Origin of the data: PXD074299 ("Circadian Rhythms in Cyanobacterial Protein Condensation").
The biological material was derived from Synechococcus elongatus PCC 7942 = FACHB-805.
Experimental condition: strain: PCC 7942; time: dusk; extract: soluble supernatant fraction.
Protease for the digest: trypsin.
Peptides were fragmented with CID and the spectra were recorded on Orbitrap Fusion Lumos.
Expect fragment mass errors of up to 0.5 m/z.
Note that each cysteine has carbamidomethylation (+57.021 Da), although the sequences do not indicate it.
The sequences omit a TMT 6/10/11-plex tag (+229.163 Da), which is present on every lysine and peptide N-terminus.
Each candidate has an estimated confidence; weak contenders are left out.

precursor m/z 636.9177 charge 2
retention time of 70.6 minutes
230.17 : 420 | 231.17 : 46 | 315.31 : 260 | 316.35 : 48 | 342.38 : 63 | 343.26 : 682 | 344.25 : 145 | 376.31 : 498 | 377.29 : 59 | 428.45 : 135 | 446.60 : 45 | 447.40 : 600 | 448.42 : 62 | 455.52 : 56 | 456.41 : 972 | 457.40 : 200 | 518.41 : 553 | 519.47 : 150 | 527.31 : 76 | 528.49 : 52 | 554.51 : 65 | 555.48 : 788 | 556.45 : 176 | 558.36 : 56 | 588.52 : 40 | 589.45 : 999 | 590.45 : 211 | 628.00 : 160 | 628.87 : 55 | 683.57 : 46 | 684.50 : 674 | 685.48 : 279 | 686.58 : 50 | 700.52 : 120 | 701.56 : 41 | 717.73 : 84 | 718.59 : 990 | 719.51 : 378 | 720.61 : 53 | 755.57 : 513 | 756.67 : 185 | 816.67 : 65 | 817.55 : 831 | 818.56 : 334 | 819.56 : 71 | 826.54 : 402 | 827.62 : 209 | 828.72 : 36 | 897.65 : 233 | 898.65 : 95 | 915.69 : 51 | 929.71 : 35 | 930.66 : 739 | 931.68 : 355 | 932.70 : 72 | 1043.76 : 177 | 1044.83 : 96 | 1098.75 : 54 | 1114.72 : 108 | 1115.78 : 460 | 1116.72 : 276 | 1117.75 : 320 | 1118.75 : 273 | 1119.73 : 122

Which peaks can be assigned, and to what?
376.31 (y1); 447.40 (y2); 518.41 (y3); 589.45 (y4); 718.59 (y5); 817.55 (y6); 930.66 (y7); 343.26 (b1); 456.41 (b2); 555.48 (b3); 684.50 (b4); 755.57 (b5); 826.54 (b6); 897.65 (b7); 700.52 (y5-H2O); 315.31 (a1); 428.45 (a2); 628.00 (prec-H2O++); 377.29 (y1 iso1); 448.42 (y2 iso1); 457.40 (b2 iso1); 519.47 (y3 iso1); 556.45 (b3 iso1); 590.45 (y4 iso1); 685.48 (b4 iso1); 719.51 (y5 iso1); 756.67 (b5 iso1); 818.56 (y6 iso1); 827.62 (b6 iso1); 898.65 (b7 iso1); 931.68 (y7 iso1)

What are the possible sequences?
LLVEAAAK
Match probability: 99%
Also possible: n/a

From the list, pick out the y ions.
y1, y2, y3, y4, y5, y6 and y7.